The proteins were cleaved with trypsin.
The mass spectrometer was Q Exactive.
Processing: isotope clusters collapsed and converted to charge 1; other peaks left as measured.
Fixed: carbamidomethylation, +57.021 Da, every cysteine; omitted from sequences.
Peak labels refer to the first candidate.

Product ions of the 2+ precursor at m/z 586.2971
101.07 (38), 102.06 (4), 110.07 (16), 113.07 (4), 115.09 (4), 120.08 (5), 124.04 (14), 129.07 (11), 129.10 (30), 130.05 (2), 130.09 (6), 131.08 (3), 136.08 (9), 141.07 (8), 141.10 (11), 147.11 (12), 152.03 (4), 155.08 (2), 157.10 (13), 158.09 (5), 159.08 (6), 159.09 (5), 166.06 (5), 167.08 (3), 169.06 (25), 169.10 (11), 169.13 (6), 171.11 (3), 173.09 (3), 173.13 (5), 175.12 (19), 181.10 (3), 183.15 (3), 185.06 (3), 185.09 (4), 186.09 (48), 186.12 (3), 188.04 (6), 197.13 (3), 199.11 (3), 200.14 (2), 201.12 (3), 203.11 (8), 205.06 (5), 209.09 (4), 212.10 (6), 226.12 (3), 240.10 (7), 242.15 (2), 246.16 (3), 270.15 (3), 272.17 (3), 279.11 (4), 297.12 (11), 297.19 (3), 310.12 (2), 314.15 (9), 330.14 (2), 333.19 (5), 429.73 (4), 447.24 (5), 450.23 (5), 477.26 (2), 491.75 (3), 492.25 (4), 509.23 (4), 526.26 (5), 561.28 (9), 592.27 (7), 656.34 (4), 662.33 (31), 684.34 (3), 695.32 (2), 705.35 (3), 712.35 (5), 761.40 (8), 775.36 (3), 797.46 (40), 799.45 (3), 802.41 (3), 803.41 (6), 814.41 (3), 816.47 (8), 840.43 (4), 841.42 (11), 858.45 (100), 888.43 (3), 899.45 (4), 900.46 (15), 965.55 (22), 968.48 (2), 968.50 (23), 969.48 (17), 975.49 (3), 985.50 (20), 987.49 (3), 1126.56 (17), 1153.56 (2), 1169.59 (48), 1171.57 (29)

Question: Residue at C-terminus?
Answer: Lysine, i.e. K.

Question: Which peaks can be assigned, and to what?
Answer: imm(Q) at 101.07; y(1)-H2O at 129.10; y(1)-NH3 at 130.09; y(1) at 147.11; a(2) at 158.09; imm(W) at 159.09; b(2)-NH3 at 169.06; b(2) at 186.09; b(3)-NH3 at 297.12; b(3) at 314.15; int(TNN) at 330.14; y(2) at 333.19; y(7)^2 at 429.73; y(3) at 447.24; int(PVTNN) at 526.26; y(4) at 561.28; y(5) at 662.33; y(6) at 761.40; y(7)-H2O at 840.43; y(7)-NH3 at 841.42; y(7) at 858.45; y(8)-H2O at 968.50; y(8)-NH3 at 969.48

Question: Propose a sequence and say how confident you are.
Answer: GQQPVTNNWK
Assignment confidence: almost certain
Other contenders: nothing close

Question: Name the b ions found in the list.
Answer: b2 and b3.

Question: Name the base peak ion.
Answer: m/z 858.45 represents y(7), namely the last 7 residues (PVTNNWK), charge 1+.

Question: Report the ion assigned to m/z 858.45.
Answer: m/z 858.45 is due to y(7), that is, the last 7 residues (PVTNNWK), charge 1+.